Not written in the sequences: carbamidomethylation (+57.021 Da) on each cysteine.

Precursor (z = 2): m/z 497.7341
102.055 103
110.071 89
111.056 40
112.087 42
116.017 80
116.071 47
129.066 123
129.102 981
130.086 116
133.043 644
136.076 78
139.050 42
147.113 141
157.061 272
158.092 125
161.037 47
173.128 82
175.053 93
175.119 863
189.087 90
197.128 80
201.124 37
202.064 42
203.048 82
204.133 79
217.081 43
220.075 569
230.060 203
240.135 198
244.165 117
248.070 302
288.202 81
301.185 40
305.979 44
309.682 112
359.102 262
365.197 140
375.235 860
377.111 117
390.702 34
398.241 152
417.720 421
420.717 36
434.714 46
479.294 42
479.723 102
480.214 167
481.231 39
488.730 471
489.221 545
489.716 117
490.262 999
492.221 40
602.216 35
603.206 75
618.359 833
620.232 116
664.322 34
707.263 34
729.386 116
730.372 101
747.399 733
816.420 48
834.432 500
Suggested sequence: CSEKDSIR
Confidence in the match: very strong
Theoretical neutral mass: 993.4549 Da
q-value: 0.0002
Source protein: Protein unc-45 homolog A (UNC45A, Q9H3U1)
Residues: 488-495
Taxon: Homo sapiens
Precursor neutral mass: 993.454 Da
Fragment matches:
| m/z | ion |
|---|---|
| 102.055 | imm(E) |
| 112.087 | imm(R-17) |
| 133.043 | a1 |
| 158.092 | y1-17 |
| 173.128 | SI-28 internal |
| 175.119 | y1 |
| 189.087 | SE-28 internal |
| 201.124 | SI internal |
| 217.081 | SE internal |
| 220.075 | a2 |
| 230.060 | b2-18 |
| 248.070 | b2 |
| 288.202 | y2 |
| 309.682 | y5(2+) |
| 359.102 | b3-18 |
| 365.197 | y6-18(2+) |
| 375.235 | y3 |
| 377.111 | b3 |
| 417.720 | y7(2+) |
| 488.730 | prec-18(2+) |
| 489.221 | prec-17(2+) |
| 490.262 | y4 |
| 603.206 | b5-17 |
| 618.359 | y5 |
| 620.232 | b5 |
| 707.263 | b6 |
| 729.386 | y6-18 |
| 730.372 | y6-17 |
| 747.399 | y6 |
| 816.420 | y7-18 |
| 834.432 | y7 |

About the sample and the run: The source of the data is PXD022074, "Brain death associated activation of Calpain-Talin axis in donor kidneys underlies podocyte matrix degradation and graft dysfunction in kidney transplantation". The material is from Homo sapiens. The sample: run type: fraction series; material: kidney cortex biopsy, pooled; fraction: gel slice 08. Cleavage enzyme: trypsin. Mass spectrometer: Q Exactive HF.